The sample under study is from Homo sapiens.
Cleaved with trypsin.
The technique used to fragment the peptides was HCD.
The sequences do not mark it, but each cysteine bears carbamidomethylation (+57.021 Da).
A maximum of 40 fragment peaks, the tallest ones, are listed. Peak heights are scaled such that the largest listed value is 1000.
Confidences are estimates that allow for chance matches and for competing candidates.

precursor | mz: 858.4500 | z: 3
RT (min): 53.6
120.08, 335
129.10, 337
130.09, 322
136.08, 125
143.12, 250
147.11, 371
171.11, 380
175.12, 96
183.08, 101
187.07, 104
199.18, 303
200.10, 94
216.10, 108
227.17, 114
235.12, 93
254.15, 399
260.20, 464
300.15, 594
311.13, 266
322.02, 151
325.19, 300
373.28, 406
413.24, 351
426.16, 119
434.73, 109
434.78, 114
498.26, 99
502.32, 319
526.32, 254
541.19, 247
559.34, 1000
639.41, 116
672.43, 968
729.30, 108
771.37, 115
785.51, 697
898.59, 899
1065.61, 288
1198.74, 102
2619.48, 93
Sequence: (carb)-VATAQDDVTGDGTTSNVLIIGELLK (0.90)
Mods: carbamylation on the N-terminus
Chemical formula: C109H185N29O42
Intensity explained: 69%
Peaks accounted for: y1-H2O+ (129.10); y1-NH3+ (130.09); internal IG-CO (143.12); y1+ (147.11); internal IG (171.11); internal GE (187.07); internal LI-CO (199.18); internal AQ (200.10); internal LI (227.17); y2+ (260.20); internal IGE (300.15); y3+ (373.28); internal IIGE (413.24); y4+ (502.32); y5+ (559.34); y6+ (672.43); y7+ (785.51); y8+ (898.59); y11+ (1198.74)